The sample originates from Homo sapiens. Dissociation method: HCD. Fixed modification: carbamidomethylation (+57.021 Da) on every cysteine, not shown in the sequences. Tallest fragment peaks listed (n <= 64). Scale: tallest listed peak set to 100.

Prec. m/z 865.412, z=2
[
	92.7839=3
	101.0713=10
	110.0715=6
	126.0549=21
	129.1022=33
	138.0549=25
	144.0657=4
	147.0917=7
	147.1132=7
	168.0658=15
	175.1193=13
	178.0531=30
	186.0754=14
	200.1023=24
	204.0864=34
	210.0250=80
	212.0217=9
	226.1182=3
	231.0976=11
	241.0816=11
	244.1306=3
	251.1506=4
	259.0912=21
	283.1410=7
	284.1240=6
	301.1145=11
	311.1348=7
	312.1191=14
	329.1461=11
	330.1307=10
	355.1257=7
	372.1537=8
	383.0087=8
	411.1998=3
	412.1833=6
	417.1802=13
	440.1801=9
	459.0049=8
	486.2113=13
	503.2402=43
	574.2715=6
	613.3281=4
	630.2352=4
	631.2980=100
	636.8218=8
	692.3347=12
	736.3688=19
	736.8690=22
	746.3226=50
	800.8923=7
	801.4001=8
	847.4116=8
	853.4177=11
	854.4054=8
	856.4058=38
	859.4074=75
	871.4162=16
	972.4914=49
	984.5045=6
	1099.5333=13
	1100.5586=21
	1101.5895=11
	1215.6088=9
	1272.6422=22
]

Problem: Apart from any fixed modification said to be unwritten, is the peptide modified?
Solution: None.

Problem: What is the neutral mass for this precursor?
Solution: It comes to 1728.809 Da, via (m/z − 1.00728) × 2.

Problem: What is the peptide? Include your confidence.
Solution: EEAQGDKIIDGAPCAR
Reliability: 99%
Lower-ranked matches: none close

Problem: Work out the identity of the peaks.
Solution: 175.1193 y1, 503.2402 y4, 574.2715 y5, 631.2980 y6, 746.3226 y7, 859.4074 y8, 972.4914 y9, 1215.6088 y11, 1272.6422 y12, 636.8218 y12 2+, 736.3688 y14 2+, 800.8923 y15 2+, 259.0912 b2, 330.1307 b3, 630.2352 b6, 871.4162 b8, 984.5045 b9, 1099.5333 b10, 486.2113 y4-NH3, 692.3347 y13-NH3 2+, 241.0816 b2-H2O, 312.1191 b3-H2O, 440.1801 b4-H2O, 231.0976 a2, 856.4058 precursor-H2O 2+, 200.1023 int(AQ), 226.1182 int(GAP), 244.1306 int(DK), 301.1145 int(QGD), 311.1348 int(EAQ-H2O), 329.1461 int(EAQ), 372.1537 int(AQGD), 101.0713 immonium Q, 736.8690 y14 2+ iso1, 801.4001 y15 2+ iso1

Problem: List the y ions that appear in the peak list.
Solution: y1, y4, y5, y6, y7, y8, y9, y11, y12, y14 and y15.

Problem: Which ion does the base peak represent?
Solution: The annotation at m/z 631.2980 is y6, which stands for the last 6 residues (GAPCAR), charge 1+.